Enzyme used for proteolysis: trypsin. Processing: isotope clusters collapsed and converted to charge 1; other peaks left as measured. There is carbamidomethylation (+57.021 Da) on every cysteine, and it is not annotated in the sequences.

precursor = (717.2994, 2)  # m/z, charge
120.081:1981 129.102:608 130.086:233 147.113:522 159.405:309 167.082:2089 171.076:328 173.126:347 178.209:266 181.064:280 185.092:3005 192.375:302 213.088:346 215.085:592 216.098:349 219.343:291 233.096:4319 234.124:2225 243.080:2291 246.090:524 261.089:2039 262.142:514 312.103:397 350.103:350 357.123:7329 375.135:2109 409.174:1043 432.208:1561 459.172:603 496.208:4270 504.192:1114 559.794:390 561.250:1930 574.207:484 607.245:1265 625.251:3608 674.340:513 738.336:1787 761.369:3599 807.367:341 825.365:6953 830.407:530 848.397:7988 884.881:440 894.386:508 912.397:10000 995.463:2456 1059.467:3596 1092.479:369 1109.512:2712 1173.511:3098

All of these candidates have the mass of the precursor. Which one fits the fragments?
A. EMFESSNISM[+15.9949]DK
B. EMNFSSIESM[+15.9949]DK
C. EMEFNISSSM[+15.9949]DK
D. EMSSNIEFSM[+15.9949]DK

The answer is B.

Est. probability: 0.99
Annotation:
- 120.081: imm. F
- 129.102: y1-H2O
- 130.086: y1-NH3
- 147.113: y1
- 233.096: a2
- 243.080: b2-H2O
- 246.090: internal MN
- 261.089: b2
- 262.142: y2
- 350.103: internal SM[+15.9949]D
- 357.123: b3-H2O
- 375.135: b3
- 409.174: y3
- 432.208: y4-CH4SO
- 496.208: y4
- 504.192: b4-H2O
- 561.250: y5-CH4SO
- 607.245: y5-H2O
- 625.251: y5
- 674.340: y6-CH4SO
- 738.336: y6
- 761.369: y7-CH4SO
- 825.365: y7
- 848.397: y8-CH4SO
- 894.386: y8-H2O
- 912.397: y8
- 995.463: y9-CH4SO
- 1059.467: y9
- 1109.512: y10-CH4SO
- 1173.511: y10